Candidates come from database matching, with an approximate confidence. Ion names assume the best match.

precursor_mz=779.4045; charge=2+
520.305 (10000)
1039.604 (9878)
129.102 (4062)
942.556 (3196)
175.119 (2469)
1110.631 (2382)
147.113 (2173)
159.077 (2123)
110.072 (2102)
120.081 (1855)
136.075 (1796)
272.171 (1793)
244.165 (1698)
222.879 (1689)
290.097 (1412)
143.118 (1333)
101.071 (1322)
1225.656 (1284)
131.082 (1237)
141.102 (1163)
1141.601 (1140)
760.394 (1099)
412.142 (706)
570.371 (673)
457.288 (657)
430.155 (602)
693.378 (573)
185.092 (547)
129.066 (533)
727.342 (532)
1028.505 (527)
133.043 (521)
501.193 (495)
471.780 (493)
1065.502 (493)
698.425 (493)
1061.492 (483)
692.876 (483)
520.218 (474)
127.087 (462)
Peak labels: 520.305 -> y(9)(2+), 1039.604 -> y(9), 942.556 -> y(8), 175.119 -> y(1), 1110.631 -> y(10), 159.077 -> b(2), 120.081 -> immonium F, 272.171 -> y(2), 290.097 -> int. SSD, 101.071 -> immonium Q, 1225.656 -> y(11), 131.082 -> a(2), 570.371 -> y(5), 457.288 -> y(4), 430.155 -> b(5)-H2O, 501.193 -> b(6)-H2O, 471.780 -> y(8)(2+), 698.425 -> y(6)
Sequence: SASSDAPPFQLGKPR [0.99]
Formula: C68H108N20O22
Theoretical neutral mass: 1556.7947 Da
Error: -0.2 ppm
Share of listed intensity explained: 63%
Cleavages seen: 10 of 14
Protein match: Sideroflexin-5 (SFXN5, Q8TD22)
Protein's organism: Homo sapiens
Observed mass: 1556.794 Da
Residues the ladder does not order: S1-A2, P8-F9, G12-K13

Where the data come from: Sample origin: Homo sapiens. Sample conditions: material: liver tissue; method: LC-MS/MS, Q Exactive HF. Fragmentation method: HCD.